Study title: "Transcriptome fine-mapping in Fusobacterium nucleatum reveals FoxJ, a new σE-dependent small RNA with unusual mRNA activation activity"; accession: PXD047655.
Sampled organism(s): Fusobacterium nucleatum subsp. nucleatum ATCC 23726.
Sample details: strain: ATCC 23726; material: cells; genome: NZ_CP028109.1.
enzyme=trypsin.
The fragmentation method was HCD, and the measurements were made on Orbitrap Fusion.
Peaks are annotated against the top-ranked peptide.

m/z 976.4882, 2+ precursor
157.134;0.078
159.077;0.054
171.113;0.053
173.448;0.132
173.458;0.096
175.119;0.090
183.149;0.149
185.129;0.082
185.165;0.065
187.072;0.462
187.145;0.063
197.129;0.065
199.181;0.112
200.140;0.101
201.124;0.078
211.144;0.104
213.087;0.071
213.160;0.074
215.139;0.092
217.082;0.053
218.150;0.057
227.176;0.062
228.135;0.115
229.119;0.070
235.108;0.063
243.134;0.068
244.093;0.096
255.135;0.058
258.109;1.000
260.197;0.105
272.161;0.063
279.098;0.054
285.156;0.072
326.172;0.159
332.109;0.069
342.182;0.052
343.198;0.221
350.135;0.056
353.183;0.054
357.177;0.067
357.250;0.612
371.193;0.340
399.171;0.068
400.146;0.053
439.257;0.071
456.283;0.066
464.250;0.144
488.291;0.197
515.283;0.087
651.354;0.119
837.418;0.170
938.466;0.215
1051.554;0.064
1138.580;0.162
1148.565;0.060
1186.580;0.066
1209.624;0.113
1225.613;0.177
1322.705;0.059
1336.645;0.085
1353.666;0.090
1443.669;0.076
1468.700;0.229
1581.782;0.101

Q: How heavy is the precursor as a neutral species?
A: From (m/z − 1.00728) × 2 we get 1950.962 Da.

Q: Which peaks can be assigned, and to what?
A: 157.134 -> int AL-CO | 159.077 -> a2 | 183.149 -> int PI-CO | 185.129 -> int AL | 187.072 -> b2 | 187.145 -> int IT-CO | 197.129 -> int IT-H2O | 199.181 -> int LI-CO | 201.124 -> int SI | 211.144 -> int PI | 215.139 -> int IT | 227.176 -> int LI | 229.119 -> int ID | 244.093 -> int DQ | 258.109 -> b3 | 260.197 -> y2 | 272.161 -> int ITG | 343.198 -> a4 | 350.135 -> int GEY | 353.183 -> b4-H2O | 357.177 -> int IDQ | 357.250 -> y3 | 371.193 -> b4 | 488.291 -> y4 | 651.354 -> y5 | 837.418 -> y7 | 938.466 -> y8 | 1051.554 -> y9 | 1138.580 -> y10 | 1225.613 -> y11 | 1336.645 -> y12-NH3 | 1353.666 -> y12 | 1468.700 -> y13 | 1581.782 -> y14

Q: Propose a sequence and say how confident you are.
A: GEALIDQSSITGEYMPIK
Chance of being right: 0.99